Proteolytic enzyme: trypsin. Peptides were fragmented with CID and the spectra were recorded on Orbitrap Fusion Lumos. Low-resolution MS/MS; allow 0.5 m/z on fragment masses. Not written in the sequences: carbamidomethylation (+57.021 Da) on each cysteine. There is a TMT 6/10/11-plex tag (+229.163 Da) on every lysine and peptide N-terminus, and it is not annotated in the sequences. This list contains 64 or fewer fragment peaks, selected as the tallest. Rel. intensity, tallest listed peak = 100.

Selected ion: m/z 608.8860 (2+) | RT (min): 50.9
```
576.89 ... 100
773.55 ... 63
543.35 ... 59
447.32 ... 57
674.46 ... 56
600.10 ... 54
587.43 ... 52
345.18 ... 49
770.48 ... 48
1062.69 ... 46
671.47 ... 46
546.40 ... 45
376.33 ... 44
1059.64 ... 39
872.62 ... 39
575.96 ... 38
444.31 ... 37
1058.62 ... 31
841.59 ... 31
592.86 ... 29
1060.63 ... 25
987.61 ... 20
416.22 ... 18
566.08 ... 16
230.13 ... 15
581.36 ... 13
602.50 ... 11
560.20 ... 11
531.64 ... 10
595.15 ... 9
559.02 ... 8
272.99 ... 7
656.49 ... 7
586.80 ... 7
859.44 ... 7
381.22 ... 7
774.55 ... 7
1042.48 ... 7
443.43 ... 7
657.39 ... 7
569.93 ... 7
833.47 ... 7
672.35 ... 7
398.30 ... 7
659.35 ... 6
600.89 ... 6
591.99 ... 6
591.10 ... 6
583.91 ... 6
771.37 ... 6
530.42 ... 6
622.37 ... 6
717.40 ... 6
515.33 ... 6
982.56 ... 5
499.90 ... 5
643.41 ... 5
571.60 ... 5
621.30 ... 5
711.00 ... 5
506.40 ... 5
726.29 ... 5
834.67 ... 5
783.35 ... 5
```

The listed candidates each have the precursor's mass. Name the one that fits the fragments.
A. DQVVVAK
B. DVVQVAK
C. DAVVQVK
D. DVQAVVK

Final answer: B, DVVQVAK. b and y ions that find a matching peak: 8 for A, 12 for B, 6 for C and 7 for D.

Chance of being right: 99%
Assignments: 376.33 [y1]; 447.32 [y2]; 546.40 [y3]; 674.46 [y4]; 773.55 [y5]; 872.62 [y6]; 345.18 [b1]; 444.31 [b2]; 543.35 [b3]; 671.47 [b4]; 770.48 [b5]; 841.59 [b6]; 656.49 [y4-H2O]; 416.22 [a2]; 515.33 [a3]; 643.41 [a4]; 600.10 [parent-H2O^2]; 672.35 [b4 iso1]; 771.37 [b5 iso1]; 774.55 [y5 iso1]